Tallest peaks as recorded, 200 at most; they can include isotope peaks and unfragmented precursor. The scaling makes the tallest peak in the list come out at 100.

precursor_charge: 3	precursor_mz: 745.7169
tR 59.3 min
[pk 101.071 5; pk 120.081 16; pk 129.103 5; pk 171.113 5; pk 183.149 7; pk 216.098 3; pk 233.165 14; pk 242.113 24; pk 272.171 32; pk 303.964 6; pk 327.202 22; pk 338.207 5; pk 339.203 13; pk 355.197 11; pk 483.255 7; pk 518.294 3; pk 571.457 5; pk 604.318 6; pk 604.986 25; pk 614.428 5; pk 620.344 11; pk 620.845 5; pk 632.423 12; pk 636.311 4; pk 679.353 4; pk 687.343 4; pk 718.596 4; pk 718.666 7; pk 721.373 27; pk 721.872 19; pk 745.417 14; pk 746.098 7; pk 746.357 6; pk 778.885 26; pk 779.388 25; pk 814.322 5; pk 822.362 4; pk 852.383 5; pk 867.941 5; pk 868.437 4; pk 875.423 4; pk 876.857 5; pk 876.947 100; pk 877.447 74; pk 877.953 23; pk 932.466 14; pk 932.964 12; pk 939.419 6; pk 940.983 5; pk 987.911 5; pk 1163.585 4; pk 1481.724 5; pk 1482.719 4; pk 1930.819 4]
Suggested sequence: SGPLQPVN(+0.98)SDSALNSRPLEPR - probable, 90%
Precursor mass error: -0.1 ppm; Species: Mus musculus; Measured neutral mass: 2234.129 Da
What each peak is: 101.071 immonium Q, 242.113 b3, 272.171 y2, 327.202 a4, 339.203 internal PLQ, 355.197 b4, 483.255 b5, 620.344 y11++, 620.845 y11++ isotope, 721.373 y13++, 721.872 y13++ isotope, 778.885 y14++, 779.388 y14++ isotope, 867.941 y16-H2O++, 868.437 y16-H2O++ isotope, 876.947 y16++, 877.447 y16++ isotope, 877.953 y16++ 2nd isotope, 932.466 y17-NH3++, 932.964 y17-NH3++ isotope, 940.983 y17++

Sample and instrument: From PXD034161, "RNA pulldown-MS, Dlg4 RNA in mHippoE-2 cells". The biological material was derived from Mus musculus. Sample details: strain: mHippoE-2; material: hippocampal cell line lysate; extract: RNA pulldown, streptavidin-agarose, biotin elution. The protein sample was treated with trypsin for digestion. Recorded on Q Exactive HF.